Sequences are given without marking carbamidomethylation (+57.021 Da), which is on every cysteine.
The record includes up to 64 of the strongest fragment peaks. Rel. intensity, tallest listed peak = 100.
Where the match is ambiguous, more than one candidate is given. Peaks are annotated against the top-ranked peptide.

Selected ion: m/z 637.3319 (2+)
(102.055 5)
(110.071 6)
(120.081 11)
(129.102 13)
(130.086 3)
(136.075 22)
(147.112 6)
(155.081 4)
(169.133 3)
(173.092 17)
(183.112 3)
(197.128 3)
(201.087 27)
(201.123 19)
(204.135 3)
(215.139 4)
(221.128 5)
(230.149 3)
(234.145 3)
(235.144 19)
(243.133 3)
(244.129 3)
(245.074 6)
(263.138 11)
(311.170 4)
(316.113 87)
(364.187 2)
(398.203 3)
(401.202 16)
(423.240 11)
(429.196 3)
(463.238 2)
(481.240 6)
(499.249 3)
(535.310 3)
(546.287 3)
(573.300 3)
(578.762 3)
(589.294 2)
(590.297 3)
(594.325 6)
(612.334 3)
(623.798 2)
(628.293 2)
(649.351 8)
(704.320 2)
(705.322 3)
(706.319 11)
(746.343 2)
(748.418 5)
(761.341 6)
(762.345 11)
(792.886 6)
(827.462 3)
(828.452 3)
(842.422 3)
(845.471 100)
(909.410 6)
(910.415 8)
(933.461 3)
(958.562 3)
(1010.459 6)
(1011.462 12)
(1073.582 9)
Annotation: 102.055 Imm-E; 129.102 y1-H2O+; 130.086 y1-NH3+; 147.112 y1+; 169.133 internal PV-CO; 173.092 a2+; 183.112 internal IS-H2O; 197.128 internal PV; 201.087 b2+; 201.123 internal IS; 215.139 internal TI; 234.145 y2+; 245.074 internal ED; 311.170 internal PVN; 316.113 b3+; 398.203 internal PVNS; 401.202 a4+; 423.240 y8++; 429.196 b4+; 499.249 internal PVNST; 535.310 y5+; 612.334 internal PVNSTI; 649.351 y6+; 748.418 y7+; 827.462 y8-H2O+; 828.452 y8-NH3+; 845.471 y8+; 910.415 b9-NH3+; 958.562 y9+; 1073.582 y10+
Putative IDs:
* AEDIPVNSTISK: near certain, 99%
PTMs: none | Monoisotopic mass: 1272.6561 Da | Matched intensity: 66% | Backbone bonds with an ion: 8 of 11 | Protein match: Glycine dehydrogenase (decarboxylating) (gcvP, A0A6N2SGA2) | Residues: 450-461 | Precursor neutral mass: 1272.649 Da | Order not fixed by the main ion series: A1-E2, S8-I10

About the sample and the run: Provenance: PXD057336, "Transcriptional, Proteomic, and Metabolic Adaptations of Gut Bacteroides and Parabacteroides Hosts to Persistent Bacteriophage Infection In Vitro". Digestion enzyme: trypsin. MS/MS on Orbitrap Exploris 480, fragmentation by HCD.